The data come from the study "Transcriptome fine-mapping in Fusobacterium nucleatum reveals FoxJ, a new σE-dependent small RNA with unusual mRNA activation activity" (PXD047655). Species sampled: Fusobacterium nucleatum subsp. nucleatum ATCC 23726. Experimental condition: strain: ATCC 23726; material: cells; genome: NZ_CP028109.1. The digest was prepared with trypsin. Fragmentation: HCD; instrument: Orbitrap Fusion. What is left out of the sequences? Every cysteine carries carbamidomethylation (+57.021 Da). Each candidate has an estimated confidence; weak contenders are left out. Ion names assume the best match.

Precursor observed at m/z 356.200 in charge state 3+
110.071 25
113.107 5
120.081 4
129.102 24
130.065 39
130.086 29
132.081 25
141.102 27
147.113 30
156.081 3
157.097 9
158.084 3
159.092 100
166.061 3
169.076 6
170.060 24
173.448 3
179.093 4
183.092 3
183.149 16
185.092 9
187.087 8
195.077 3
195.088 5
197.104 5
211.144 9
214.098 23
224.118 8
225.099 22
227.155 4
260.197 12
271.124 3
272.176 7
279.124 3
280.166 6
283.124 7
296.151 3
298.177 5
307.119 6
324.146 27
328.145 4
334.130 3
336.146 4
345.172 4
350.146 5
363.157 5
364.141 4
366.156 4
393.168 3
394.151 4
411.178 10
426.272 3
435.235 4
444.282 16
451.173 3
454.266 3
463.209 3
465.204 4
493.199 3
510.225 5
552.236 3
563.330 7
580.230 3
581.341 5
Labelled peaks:
147.113 → y1 +K
260.197 → y2 +L
444.282 → y4 +SP
581.341 → y5 +H
129.102 → y1-H2O
130.086 → y1-NH3
426.272 → y4-H2O
563.330 → y5-H2O
272.176 → a2
280.166 → int(SPL-H2O)
298.177 → int(SPL)
393.168 → int(WHS-H2O)
411.178 → int(WHS)
435.235 → int(HSPL)
510.225 → int(WWH)
110.071 → H immonium
159.092 → W immonium
Peptide call: LWWHSPLK (0.95)
Mods: none
Molecular formula: C54H75N13O10
Calculated monoisotopic mass: 1065.5760 Da
Share of listed intensity explained: 44%
Cleavages seen: 4 of 7
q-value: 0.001
Protein match: Peptidase, S9A/B/C family, catalytic domain protein (dap2, D5RCG9)
Position in protein: 577-584
Taxon: Fusobacterium nucleatum
Observed mass: 1065.578 Da
Residues whose order the peaks leave open: L1-W3, S5-P6